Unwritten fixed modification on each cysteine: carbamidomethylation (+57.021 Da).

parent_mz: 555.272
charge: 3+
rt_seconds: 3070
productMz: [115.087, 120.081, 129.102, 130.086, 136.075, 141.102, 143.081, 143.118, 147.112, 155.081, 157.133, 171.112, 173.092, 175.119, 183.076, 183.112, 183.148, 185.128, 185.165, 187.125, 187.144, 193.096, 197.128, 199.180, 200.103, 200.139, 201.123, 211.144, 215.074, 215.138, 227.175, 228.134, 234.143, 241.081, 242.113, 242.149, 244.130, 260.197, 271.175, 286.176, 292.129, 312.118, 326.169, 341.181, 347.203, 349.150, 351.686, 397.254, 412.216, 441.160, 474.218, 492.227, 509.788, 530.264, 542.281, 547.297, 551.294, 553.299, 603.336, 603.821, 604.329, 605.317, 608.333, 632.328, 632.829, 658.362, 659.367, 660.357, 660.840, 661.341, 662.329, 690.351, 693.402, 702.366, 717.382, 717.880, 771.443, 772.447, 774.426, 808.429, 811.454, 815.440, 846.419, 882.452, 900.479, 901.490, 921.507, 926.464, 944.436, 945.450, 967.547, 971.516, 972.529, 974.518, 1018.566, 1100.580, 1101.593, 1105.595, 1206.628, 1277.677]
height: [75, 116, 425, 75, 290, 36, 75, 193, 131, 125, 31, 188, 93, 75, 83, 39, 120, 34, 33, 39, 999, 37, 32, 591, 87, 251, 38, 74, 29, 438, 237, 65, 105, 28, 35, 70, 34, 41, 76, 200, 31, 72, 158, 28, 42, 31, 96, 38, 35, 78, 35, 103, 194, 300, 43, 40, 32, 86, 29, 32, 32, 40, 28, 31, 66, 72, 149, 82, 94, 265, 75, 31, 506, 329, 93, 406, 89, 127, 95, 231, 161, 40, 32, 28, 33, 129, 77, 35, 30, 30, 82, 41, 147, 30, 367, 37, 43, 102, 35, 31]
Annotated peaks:
  147.11 y1
  234.14 y2
  492.23 y4
  605.32 y5
  702.37 y6
  351.69 y6++
  815.44 y7
  129.10 y1-H2O
  130.09 y1-NH3
  474.22 y4-H2O
  183.08 b2-H2O
  312.12 b3-H2O
  441.16 b4-H2O
  944.44 b8-H2O
  173.09 a2
  120.08 imm. F
Peptide matches:
  EAEEFDKLPIEESK, probability 99%
Mods: none
Formula: C73H114N16O28
Calculated monoisotopic mass: 1662.7988 Da
Share of listed intensity explained: 16%
Bonds covered: 6 of 13
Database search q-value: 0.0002
From protein: Reticulocalbin-3 (100119859, A0A7M7G4Z8)
Organism: Nasonia vitripennis
Likely also present: TLAVATSPIDPAQHLK (3+, m/z 554.65): b2 215.14, y2 260.20, b3 286.18, y3 397.25, y6 693.40, y7 808.43, y8 921.51, y9 1018.57, y10 1105.60, y12 1277.68

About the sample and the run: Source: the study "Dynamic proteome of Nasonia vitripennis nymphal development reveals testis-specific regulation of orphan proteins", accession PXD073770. Organism(s): Nasonia vitripennis. Cleavage enzyme: trypsin. Analysis was carried out on Q Exactive HF.